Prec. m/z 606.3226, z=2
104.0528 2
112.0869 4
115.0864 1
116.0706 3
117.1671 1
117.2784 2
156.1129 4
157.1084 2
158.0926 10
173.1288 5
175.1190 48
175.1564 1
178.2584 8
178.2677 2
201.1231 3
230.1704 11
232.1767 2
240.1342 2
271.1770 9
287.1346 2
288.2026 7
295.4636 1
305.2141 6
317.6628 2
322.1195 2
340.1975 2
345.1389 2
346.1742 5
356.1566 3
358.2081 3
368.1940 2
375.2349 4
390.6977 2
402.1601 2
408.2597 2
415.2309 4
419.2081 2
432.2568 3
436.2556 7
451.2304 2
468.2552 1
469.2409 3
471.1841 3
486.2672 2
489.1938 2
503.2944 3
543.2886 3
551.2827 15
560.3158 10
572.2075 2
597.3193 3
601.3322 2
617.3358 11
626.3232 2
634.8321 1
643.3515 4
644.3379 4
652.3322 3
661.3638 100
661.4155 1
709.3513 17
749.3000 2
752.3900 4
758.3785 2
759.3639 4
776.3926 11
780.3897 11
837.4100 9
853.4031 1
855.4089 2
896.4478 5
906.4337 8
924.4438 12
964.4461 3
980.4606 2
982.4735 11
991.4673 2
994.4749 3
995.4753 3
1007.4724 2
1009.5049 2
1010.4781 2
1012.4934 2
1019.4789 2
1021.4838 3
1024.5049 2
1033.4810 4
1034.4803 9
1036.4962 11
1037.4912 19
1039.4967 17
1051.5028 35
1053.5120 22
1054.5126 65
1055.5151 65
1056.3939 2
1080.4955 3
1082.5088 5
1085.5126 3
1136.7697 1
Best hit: (+304.21)-MDTGAGSIR (confidence 99%)
Precursor error: +0.5 ppm
Backbone bonds with an ion: 8 of 8
Species: Mus musculus
Residues the ladder does not order: none
Assignments: 104.05 is imm M | 112.09 is imm R-NH3 | 157.11 is y1-H2O | 158.09 is y1-NH3 | 173.13 is internal-SI-CO | 175.12 is y1 | 201.12 is internal-SI | 271.18 is y2-NH3 | 287.13 is internal-TGAG | 288.20 is y2 | 305.21 is tag ion | 345.14 is internal-DTGA | 358.21 is y3-NH3 | 375.23 is y3 | 408.26 is a1 | 415.23 is y4-NH3 | 432.26 is y4 | 436.26 is b1 | 486.27 is y5-NH3 | 503.29 is y5 | 543.29 is y6-NH3 | 551.28 is b2 | 560.32 is y6 | 597.32 is precursor-H2O++ | 643.35 is y7-H2O | 644.34 is y7-NH3 | 652.33 is b3 | 661.36 is y7 | 709.35 is b4 | 752.39 is a5 | 758.38 is y8-H2O | 759.36 is y8-NH3 | 776.39 is y8 | 780.39 is b5 | 837.41 is b6 | 896.45 is a7 | 906.43 is b7-H2O | 924.44 is b7

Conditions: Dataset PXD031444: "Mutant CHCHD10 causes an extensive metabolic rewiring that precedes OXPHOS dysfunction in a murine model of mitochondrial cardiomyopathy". Taxonomy: Mus musculus. The sample: material: heart. The protein sample was treated with trypsin for digestion. Measured on Orbitrap Fusion Lumos (HCD).